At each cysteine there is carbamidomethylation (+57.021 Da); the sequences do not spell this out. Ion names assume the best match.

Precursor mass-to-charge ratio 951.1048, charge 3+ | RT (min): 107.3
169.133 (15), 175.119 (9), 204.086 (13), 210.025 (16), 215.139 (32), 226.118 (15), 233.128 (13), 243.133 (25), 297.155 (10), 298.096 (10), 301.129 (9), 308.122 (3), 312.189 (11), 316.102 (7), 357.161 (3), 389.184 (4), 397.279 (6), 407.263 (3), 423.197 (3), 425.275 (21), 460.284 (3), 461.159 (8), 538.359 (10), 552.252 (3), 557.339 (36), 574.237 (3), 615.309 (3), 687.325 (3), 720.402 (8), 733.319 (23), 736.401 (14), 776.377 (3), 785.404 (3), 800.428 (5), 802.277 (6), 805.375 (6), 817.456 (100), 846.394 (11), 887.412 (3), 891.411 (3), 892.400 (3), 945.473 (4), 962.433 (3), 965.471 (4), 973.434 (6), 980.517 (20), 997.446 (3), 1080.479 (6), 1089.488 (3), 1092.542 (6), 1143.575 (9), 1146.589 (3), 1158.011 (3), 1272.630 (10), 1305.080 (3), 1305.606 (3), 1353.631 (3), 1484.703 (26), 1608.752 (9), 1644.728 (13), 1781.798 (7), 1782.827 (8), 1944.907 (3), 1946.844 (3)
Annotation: {"175.119": "y1+", "460.284": "y4+", "557.339": "y5+", "720.402": "y6+", "817.456": "y7+", "980.517": "y8+", "1143.575": "y9+", "1272.630": "y10+", "1484.703": "y12+", "1644.728": "y13+", "1781.798": "y14+", "891.411": "y14++", "1305.080": "y21++", "243.133": "b2+", "800.428": "y7-NH3+", "215.139": "a2+", "298.096": "int(HC)", "301.129": "int(YH)", "308.122": "int(YGS)", "389.184": "int(GSML)", "461.159": "int(YHC)"}
Putative peptide: LEYGSMLIYHCPDEYYPYPALTR
Est. probability: 0.99
Precursor mass error: -3.8 ppm
Share of listed intensity explained: 53%

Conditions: The sample analysed here came from Salmo salar. Atlantic salmon were fed a fishmeal control diet or diets with soybean meal and/or Candida utilis yeast to study distal intestine responses and plasma proteome changes. Plasma from four fish per diet (fishmeal, soybean meal, soybean meal plus 200 g/kg C. utilis, fishmeal plus 200 g/kg C. utilis) was sampled after 30 days of feeding and analysed by label-free proteomics. Recorded for this sample: material: blood plasma. Proteins were proteolysed with trypsin. Recorded on Q Exactive.